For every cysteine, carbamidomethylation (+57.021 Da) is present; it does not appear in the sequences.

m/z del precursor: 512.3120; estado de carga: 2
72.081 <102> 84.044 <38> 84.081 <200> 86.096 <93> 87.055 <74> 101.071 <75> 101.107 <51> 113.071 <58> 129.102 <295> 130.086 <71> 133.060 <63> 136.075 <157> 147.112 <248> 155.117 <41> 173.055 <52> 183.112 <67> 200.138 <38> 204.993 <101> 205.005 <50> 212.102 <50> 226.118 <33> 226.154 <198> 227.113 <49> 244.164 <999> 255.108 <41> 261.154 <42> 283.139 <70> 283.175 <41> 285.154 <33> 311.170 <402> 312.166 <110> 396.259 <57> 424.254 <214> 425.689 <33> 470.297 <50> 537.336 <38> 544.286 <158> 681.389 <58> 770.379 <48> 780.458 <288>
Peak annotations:
y(1): 147.11
y(2): 244.16
b(2): 183.11
b(3): 311.17
b(4): 424.25
b(5): 537.34
b(7): 780.46
y(1)-H2O: 129.10
y(1)-NH3: 130.09
y(2)-H2O: 226.15
a(2): 155.12
a(3): 283.18
a(4): 396.26
int. LLKD: 470.30
V immonium: 72.08
Q-NH3 immonium: 84.04
K-NH3 immonium: 84.08
L/I immonium: 86.10
Q immonium: 101.07
K immonium: 101.11
Candidates, best first:
- [+26.0157]-VGQLLKDPK (fairly confident)
PTMs: an acetaldehyde adduct on the N-terminus
Monoisotopic mass: 1022.6124 Da
Intensity explained: 73%
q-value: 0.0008
Order not shown by the fragments: V1-G2, K6-D7

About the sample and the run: Organism of origin: Mus musculus. Sample details: genotype: wild type; treatment: anti-DBT antibody pull-down. Proteolysis: trypsin. Recorded with HCD fragmentation (instrument: Q Exactive).